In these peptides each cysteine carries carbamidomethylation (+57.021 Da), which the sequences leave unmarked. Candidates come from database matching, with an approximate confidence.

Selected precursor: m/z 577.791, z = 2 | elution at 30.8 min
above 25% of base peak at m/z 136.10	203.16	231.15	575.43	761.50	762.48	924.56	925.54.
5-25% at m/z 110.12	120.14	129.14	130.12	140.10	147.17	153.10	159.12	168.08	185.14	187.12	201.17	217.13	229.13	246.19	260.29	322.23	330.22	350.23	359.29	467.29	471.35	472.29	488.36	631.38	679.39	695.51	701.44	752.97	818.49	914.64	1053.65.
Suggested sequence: TEYWSELVK - 0.99
PTMs: none; Molecular formula: C54H79N11O17; Monoisotopic mass: 1153.5655 Da; Bonds covered: 8 of 8; Observed mass: 1153.567 Da
Peak annotations: 129.14 (y1-H2O), 136.10 (immonium Y), 147.17 (y1), 159.12 (immonium W), 203.16 (a2), 229.13 (y2-NH3), 231.15 (b2), 246.19 (y2), 359.29 (y3), 471.35 (y4-NH3), 488.36 (y4), 575.43 (y5), 761.50 (y6), 762.48 (y6 iso1), 924.56 (y7), 925.54 (y7 iso1), 1053.65 (y8)

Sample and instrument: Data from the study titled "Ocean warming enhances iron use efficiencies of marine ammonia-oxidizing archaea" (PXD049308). Material from Nitrosopumilus maritimus SCM1 was analysed. Sample conditions: strain: SCM1; material: whole cells; medium: trace metal clean medium with 1 mM ammonia. For digestion, trypsin was used. Acquired on Orbitrap Fusion. The fragment scans are low resolution (about ±0.5 m/z).